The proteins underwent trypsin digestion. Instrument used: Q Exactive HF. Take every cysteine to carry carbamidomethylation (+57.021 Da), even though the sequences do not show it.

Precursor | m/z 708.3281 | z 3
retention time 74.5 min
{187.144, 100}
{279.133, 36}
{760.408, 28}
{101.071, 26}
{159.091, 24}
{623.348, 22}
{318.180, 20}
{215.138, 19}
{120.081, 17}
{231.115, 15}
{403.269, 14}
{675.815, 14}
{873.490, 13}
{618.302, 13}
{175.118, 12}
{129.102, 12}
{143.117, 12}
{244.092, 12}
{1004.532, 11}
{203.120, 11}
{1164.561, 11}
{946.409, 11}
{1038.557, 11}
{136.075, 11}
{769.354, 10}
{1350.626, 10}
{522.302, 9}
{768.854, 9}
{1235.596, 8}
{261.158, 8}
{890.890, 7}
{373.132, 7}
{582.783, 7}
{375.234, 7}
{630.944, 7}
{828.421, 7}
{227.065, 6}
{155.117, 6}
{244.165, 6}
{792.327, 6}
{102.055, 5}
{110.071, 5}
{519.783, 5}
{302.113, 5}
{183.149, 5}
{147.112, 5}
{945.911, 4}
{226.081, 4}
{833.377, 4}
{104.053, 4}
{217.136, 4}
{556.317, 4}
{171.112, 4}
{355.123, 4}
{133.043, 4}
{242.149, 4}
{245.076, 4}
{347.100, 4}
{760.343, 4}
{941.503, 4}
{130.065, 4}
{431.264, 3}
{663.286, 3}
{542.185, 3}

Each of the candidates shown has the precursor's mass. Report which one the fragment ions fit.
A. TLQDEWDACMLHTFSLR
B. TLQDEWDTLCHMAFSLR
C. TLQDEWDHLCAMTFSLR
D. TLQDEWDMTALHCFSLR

Choice A (TLQDEWDACMLHTFSLR). b and y ions matched: 17 for A, 11 for B, 12 for C and 11 for D.

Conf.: near certain
Fragment matches:
  101.07 imm(Q)
  102.06 imm(E)
  104.05 imm(M)
  110.07 imm(H)
  120.08 imm(F)
  133.04 imm(C(cam))
  159.09 imm(W)
  175.12 y1
  187.14 a2
  215.14 b2
  227.07 int. DE-H2O
  242.15 int. LQ
  244.09 int. QD
  245.08 int. DE
  302.11 int. WD
  347.10 int. DAC
  355.12 int. QDE-H2O
  373.13 int. QDE
  375.23 y3
  522.30 y4
  582.78 y9²⁺
  618.30 y10²⁺
  623.35 y5
  675.82 y11²⁺
  760.34 y12-NH3²⁺
  760.41 y6
  768.85 y12²⁺
  769.35 y12²⁺ M+1
  792.33 b13-H2O²⁺
  833.38 y13²⁺
  873.49 y7
  890.89 y14²⁺
  945.91 y15-H2O²⁺
  946.41 y15-NH3²⁺
  1004.53 y8
  1164.56 y9
  1235.60 y10
  1350.63 y11